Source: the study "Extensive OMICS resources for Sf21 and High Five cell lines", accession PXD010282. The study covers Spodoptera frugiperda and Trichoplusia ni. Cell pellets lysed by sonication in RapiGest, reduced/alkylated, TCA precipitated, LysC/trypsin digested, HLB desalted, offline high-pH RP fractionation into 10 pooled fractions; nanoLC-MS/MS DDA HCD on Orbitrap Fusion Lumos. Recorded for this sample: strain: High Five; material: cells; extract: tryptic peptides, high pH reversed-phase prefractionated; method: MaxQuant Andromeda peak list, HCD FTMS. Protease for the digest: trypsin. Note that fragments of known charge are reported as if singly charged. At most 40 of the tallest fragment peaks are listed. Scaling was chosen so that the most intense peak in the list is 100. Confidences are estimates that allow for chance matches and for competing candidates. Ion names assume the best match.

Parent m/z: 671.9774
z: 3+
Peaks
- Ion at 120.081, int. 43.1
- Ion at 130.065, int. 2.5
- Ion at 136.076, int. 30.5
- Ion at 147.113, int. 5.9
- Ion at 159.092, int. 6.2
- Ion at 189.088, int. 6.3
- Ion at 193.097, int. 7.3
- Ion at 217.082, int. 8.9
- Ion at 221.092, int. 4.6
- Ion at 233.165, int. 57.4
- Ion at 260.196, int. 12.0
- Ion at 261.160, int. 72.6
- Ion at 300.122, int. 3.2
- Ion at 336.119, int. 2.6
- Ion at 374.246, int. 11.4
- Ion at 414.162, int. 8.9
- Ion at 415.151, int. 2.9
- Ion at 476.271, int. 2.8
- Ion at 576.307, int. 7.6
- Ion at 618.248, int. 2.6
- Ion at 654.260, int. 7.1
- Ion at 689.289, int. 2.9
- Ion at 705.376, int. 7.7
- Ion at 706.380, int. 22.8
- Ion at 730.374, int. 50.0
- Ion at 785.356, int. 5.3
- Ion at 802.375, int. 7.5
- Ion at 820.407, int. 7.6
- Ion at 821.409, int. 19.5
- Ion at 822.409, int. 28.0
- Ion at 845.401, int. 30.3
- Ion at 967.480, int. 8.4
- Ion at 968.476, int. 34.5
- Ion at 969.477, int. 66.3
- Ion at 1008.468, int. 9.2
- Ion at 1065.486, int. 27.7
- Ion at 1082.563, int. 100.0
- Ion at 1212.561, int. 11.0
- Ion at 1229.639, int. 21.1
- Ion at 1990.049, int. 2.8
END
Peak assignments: 147.113 (y1); 260.196 (y2); 576.307 (y5); 730.374 (y7); 845.401 (y8); 1008.468 (y9); 1065.486 (y10); 1212.561 (y11); 217.082 (b2); 618.248 (b5); 689.289 (b6); 802.375 (b7); 300.122 (b3-H2O); 414.162 (b4-H2O); 415.151 (b4-NH3); 785.356 (b7-NH3); 189.088 (a2); 336.119 (int GYD); 120.081 (imm(F)); 136.076 (imm(Y)); 159.092 (imm(W))
Top candidate: SETNWALFGYDGPSNDLK
Posterior probability: 99%
Also possible: none in contention
Modifications: none
Calculated mass: 2012.9116 Da
Bond coverage: 11 of 17
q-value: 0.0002
Species: Trichoplusia ni
Stretches of unproven order: S1-E2, T3-W5, G12-P13, S14-D16